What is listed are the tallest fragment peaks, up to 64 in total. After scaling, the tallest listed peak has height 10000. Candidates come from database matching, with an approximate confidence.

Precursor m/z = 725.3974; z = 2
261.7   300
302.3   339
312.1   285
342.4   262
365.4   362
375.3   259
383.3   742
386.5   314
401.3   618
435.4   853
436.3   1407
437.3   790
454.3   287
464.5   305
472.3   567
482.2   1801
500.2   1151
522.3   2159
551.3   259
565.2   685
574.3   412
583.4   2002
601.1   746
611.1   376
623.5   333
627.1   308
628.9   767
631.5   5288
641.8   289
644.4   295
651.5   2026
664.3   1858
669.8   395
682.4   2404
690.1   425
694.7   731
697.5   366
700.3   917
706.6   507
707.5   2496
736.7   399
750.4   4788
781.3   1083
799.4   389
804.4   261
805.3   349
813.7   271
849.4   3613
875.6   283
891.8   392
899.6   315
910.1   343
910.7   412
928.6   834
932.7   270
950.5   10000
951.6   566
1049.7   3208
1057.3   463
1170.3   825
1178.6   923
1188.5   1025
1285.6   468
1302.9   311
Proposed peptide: LGTEVTVVEFLDK [0.99]
Mods: none
Molecular formula: C66H108N14O22
Mass error: +2.7 ppm
Share of listed intensity explained: 69%
Bond coverage: 9 of 12
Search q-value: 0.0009
Neutral mass: 1448.780 Da
Matched peaks:
375.3 y3+
383.3 b4-H2O+
401.3 b4+
472.3 a5+
482.2 b5-H2O+
500.2 b5+
522.3 y4+
583.4 b6-H2O+
601.1 b6+
631.5 y11-H2O++
651.5 y5+
682.4 b7-H2O+
700.3 b7+
750.4 y6+
781.3 b8-H2O+
799.4 b8+
849.4 y7+
928.6 b9+
950.5 y8+
951.6 y8+ isotope
1049.7 y9+
1178.6 y10+
1188.5 b11+
1285.6 b12-H2O+

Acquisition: Experimental condition: organism: Thraustochytrium sp; strain: ATCC 26185; material: cells; treatment: NaCl 0 g/L. Protease used: trypsin. Ions fragmented via CID. Low-resolution MS/MS; allow 0.5 m/z on fragment masses.